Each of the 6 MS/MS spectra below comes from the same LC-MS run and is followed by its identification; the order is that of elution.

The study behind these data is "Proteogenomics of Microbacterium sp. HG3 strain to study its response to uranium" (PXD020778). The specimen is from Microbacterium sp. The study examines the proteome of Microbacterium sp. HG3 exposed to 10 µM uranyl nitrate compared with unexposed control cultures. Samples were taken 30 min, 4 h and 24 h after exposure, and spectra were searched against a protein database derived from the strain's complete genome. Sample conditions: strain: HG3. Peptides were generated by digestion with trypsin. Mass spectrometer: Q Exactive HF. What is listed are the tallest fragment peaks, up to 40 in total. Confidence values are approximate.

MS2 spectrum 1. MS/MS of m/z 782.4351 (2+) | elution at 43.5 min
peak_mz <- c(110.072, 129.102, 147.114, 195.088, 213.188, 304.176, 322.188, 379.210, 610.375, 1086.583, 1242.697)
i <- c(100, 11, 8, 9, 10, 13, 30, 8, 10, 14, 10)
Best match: ALHGVDYVVHAAALK [90%]
Order not fixed by the main ion series: A1-H3, D6-V9, H10-L14
Explained peaks: imm(H) = 110.072; y1-H2O = 129.102; y1 = 147.114; internal-HG = 195.088; b3-H2O = 304.176; b3 = 322.188; b4 = 379.210; y6 = 610.375; y10 = 1086.583; y12 = 1242.697

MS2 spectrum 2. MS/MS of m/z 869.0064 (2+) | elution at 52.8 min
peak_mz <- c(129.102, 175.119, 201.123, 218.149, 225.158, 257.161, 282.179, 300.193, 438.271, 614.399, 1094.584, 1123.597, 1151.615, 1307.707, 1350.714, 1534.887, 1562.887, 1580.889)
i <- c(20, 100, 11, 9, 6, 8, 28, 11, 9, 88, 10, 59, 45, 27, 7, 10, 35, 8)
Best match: ISVIGVGPERDQVIVR [90%]
Order not fixed by the main ion series: I1-S2, I4-D11, Q12-V15
Explained peaks: y1 = 175.119; b2 = 201.123; y2-NH3 = 257.161; b3-H2O = 282.179; b3 = 300.193; y5 = 614.399; y9-NH3 = 1094.584; y10-NH3 = 1151.615; y12-NH3 = 1307.707; a15 = 1534.887; b15 = 1562.887

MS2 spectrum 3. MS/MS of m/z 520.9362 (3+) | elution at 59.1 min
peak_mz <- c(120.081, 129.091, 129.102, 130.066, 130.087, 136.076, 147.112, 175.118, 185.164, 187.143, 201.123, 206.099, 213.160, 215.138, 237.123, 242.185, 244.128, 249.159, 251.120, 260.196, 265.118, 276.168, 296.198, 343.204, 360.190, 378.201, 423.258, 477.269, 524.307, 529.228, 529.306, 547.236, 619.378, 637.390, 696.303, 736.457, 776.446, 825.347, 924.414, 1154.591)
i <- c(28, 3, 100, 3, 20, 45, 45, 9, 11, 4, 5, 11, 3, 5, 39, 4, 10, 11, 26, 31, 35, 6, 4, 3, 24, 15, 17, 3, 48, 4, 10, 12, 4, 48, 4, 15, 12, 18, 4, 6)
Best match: MFKDSSEVLTYIK [99%]
Protein match: Type I glutamate--ammonia ligase (glnA, A0ACD4BAB0) | Order not fixed by the main ion series: M1-K3, D4-S6
Explained peaks: imm(F) = 120.081; y1-H2O = 129.102; y1-NH3 = 130.087; imm(Y) = 136.076; y1 = 147.112; internal-VL-CO = 185.164; internal-LT-CO = 187.143; internal-VL = 213.160; internal-LT = 215.138; internal-TY-CO = 237.123; y2-H2O = 242.185; internal-KD = 244.128; a2 = 251.120; y2 = 260.196; internal-TY = 265.118; internal-FK = 276.168; internal-LTY-H2O = 360.190; internal-LTY = 378.201; y3 = 423.258; internal-VLTY = 477.269; y4 = 524.307; y5-H2O = 619.378; y5 = 637.390; b6 = 696.303; y6 = 736.457; b7 = 825.347; b8 = 924.414; y10 = 1154.591

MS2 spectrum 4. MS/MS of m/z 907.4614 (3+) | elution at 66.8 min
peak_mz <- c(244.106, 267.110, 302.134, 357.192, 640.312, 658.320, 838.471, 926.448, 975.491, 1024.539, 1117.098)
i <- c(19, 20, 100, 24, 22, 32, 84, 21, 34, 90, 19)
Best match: TAEWGLLPVTAEEALDADKGGQHRR [85%] or TAEWGLLPVSAEEALDAEKGGQHRR [5%]
The evidence is split between these peptides.
Order not fixed by the main ion series: T1-E3, G5-L6, P8-D16, A17-D18, K19-R25
Explained peaks (top candidate): internal-WG = 244.106; b3 = 302.134; internal-WGL = 357.192; b6-H2O = 640.312; b6 = 658.320; y7 = 838.471; y18(2+) = 975.491; y9 = 1024.539; y21(2+) = 1117.098

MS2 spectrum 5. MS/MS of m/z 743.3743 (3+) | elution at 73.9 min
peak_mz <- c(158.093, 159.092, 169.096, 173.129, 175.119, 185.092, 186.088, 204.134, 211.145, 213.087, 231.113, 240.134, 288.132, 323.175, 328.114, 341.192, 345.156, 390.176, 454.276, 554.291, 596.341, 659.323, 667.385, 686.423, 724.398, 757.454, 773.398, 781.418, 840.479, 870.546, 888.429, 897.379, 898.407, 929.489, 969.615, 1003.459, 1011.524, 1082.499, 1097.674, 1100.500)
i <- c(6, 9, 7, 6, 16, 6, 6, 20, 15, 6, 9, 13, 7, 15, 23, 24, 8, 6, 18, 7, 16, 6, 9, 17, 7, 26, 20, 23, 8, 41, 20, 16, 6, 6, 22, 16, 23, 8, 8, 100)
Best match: LPAATAAAGGFTVPDDFGDLHGK [99%]
Order not fixed by the main ion series: L1-P2, A3-A7, F11-V13, F17-D19, G22-K23
Explained peaks: internal-PA = 169.096; internal-PD-CO = 185.092; internal-AGG = 186.088; y2 = 204.134; b2 = 211.145; internal-PD = 213.087; internal-PAA = 240.134; internal-PDD = 328.114; y3 = 341.192; y4 = 454.276; b7 = 596.341; b8 = 667.385; b9 = 724.398; y7 = 773.398; b10 = 781.418; y8 = 888.429; y9 = 1003.459; b12-H2O = 1011.524; y10-H2O = 1082.499; y10 = 1100.500

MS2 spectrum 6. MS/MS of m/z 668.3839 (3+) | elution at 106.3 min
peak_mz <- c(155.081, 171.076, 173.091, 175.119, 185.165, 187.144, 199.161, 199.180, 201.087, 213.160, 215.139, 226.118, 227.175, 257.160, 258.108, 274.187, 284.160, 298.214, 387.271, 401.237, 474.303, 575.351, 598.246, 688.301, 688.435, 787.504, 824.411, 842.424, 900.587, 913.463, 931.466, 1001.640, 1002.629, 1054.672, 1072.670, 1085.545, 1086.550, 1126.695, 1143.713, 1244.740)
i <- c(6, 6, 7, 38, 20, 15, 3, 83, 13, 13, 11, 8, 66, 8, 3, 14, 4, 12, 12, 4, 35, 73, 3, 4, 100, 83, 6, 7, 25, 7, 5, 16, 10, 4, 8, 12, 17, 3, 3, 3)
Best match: LLAEGSTSTAATLVITSLVR [99%]
Order not fixed by the main ion series: E4-T9
Explained peaks: internal-TA-H2O = 155.081; internal-TA = 173.091; y1 = 175.119; internal-LV-CO = 185.165; internal-TL-CO = 187.144; a2 = 199.180; internal-AE = 201.087; internal-LV = 213.160; internal-TL = 215.139; b2 = 227.175; y2-NH3 = 257.160; internal-AEG = 258.108; y2 = 274.187; b3 = 298.214; y3 = 387.271; internal-VITS = 401.237; y4 = 474.303; y5 = 575.351; y6 = 688.435; y7 = 787.504; b9-H2O = 842.424; y8 = 900.587; b10-H2O = 913.463; b10 = 931.466; y9 = 1001.640; y10 = 1072.670; b12-H2O = 1085.545; y11 = 1143.713